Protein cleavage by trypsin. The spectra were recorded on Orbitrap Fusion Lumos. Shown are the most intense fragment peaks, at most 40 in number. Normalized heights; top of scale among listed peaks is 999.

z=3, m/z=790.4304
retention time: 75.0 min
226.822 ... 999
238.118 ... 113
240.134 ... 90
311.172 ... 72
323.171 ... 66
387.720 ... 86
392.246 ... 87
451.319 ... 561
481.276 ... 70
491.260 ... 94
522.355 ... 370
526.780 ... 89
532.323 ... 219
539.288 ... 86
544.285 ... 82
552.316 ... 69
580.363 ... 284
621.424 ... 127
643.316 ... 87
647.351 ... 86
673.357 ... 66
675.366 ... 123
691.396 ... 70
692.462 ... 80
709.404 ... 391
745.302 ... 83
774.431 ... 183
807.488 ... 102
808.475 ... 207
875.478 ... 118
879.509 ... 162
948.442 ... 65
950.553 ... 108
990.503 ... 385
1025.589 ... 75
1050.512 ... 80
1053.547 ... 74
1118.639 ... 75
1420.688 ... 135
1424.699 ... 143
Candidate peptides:
1) [+304.2071]-SPEGVTDPSAVAFDAVAK[+304.2071] (prob. 99%)
Theoretical neutral mass: 2368.2771 Da | Precursor mass error: -3.3 ppm | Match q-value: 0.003 | Termini: one end was not made by the enzyme | Order not fixed by the main ion series: P2-G4, P8-V11, A12-F13
Ions assigned: 392.246 b1 | 451.319 y1 | 522.355 y2 | 621.424 y3 | 675.366 b4 | 692.462 y4 | 774.431 b5 | 807.488 y5 | 875.478 b6 | 990.503 b7 | 1025.589 y7